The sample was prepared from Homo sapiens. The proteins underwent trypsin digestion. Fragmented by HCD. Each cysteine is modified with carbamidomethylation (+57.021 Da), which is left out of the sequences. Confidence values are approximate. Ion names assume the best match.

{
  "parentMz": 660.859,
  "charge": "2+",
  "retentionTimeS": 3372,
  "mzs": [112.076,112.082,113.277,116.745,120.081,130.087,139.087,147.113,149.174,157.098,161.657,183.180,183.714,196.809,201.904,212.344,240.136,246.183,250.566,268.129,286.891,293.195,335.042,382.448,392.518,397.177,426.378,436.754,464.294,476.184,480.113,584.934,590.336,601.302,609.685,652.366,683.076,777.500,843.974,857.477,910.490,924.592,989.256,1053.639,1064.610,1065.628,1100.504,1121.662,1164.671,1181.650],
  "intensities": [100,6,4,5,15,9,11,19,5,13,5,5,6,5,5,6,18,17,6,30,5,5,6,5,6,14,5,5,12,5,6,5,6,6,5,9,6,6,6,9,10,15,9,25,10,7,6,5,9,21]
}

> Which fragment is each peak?
112.076 a1 | 120.081 imm F | 130.087 y1-NH3 | 147.113 y1 | 240.136 a2 | 246.183 y2 | 268.129 b2 | 397.177 b3 | 464.294 y4 | 652.366 precursor-NH3++ | 777.500 y7 | 910.490 b8-H2O | 1181.650 y10

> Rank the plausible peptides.
[Acetyl]-PQEFTIVAFVK
Match confidence: 0.90

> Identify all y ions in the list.
y1, y2, y4, y7 and y10.

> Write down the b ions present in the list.
b2 and b3.

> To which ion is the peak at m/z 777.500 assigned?
The peak at m/z 777.500 comes from y7, that is, the last 7 residues (TIVAFVK), charge 1+.

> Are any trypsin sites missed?
Zero missed sites.